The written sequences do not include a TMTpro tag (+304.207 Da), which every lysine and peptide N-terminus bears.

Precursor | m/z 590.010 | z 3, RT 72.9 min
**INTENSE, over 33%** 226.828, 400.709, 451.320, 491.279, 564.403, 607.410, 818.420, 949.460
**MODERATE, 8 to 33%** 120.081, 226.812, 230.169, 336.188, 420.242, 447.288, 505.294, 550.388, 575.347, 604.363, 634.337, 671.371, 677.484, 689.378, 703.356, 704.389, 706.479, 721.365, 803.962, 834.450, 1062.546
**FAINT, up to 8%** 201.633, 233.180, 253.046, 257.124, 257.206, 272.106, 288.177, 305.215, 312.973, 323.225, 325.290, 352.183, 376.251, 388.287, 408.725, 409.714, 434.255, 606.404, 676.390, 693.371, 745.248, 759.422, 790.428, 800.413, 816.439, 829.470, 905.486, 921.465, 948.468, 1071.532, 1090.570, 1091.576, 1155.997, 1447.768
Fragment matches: 451.320 is y1 +K | 550.388 is y2 +V | 607.410 is y3 +G | 706.479 is y4 +V | 420.242 is b1 +D | 491.279 is b2 +A | 689.378 is b4 +PT | 818.420 is b5 +E | 949.460 is b6 +M | 1062.546 is b7 +L | 671.371 is b4-H2O | 800.413 is b5-H2O | 790.428 is a5 | 921.465 is a6 | 305.215 is tag ion
Putative peptide: DAPTEMLVGVK, probability 0.99
Calculated mass: 1767.0098 Da; Cleavages seen: 9 of 10; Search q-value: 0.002; Protein's organism: Bdellovibrio bacteriovorus; Measured neutral mass: 1767.008 Da
Probably mixed in: EAESIAGQLIK/3 at m/z 589.69, with 505.294 is b2 | 564.403 is y2 | 634.337 is b3 | 677.484 is y3 | 721.365 is b4 | 834.450 is b5 | 905.486 is b6 | 1090.570 is b8

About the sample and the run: Material from Bdellovibrio bacteriovorus HD100 was analysed. Sample details: strain: HD100 and K-12 MG1655; material: cell pellet; genotype: wild type; medium: Ca/HEPES buffer. The proteins had been digested by trypsin. The instrument in this experiment was Orbitrap Fusion Lumos.